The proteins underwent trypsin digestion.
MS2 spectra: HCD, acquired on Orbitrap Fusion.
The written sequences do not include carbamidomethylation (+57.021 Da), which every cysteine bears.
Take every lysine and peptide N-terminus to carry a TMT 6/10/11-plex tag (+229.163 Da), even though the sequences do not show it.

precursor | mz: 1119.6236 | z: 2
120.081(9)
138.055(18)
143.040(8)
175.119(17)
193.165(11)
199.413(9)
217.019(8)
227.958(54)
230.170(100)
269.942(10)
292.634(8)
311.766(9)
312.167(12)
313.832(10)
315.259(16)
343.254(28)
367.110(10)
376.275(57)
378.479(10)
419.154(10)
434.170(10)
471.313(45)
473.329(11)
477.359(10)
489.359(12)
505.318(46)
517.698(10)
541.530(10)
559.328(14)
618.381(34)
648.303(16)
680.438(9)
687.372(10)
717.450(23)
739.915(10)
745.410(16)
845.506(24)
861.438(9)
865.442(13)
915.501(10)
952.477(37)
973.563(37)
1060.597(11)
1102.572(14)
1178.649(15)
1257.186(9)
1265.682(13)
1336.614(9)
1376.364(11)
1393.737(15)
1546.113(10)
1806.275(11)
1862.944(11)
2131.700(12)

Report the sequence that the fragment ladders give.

Precursor: m/z 1119.6236; charge: 2+; neutral mass: 2237.233 Da.

y ladder as read from the C-terminus, with water plus a proton (19.018) as the base:
y1 376.275: +357.257 = K(+229.16)
y2 505.318: +129.043 = E
y ion 865.442: +360.124 = a stretch of undetermined residues
y ion 952.477: +87.035 = S
y ion 1178.649: +226.172 = a gap consistent with L/I + L/I
y ion 1265.682: +87.033 = S
y ion 1393.737: +128.055 = Q
Spacing between the final y ion and MH+: 844.50 = a stretch of undetermined residues

b series, read from the N-terminus, starting from a proton (1.007):
b1 343.254: +342.247 = L/I with the terminal +229.16
b2 471.313: +128.059 = Q
b3 618.381: +147.068 = F
b4 717.450: +99.069 = V
b5 845.506: +128.056 = Q
b6 973.563: +128.057 = Q
b7 1060.597: +87.034 = S

Combined: LQFVQQS{226.172}S{360.124}EK. These steps give only the mass of each gap. Each L may be isoleucine.

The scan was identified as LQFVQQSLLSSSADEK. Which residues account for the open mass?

- LL: calculated 226.168, observed 226.172
- SSAD: calculated 360.128, observed 360.124
The peptide's calculated mass is 2237.231 Da.

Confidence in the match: almost certain, 99%
Fragment ions: 376.275 y1; 505.318 y2; 865.442 y6; 952.477 y7; 1178.649 y9; 1265.682 y10; 1393.737 y11; 343.254 b1; 471.313 b2; 618.381 b3; 717.450 b4; 845.506 b5; 973.563 b6; 1060.597 b7; 315.259 a1; 120.081 imm(F); 230.170 intact tag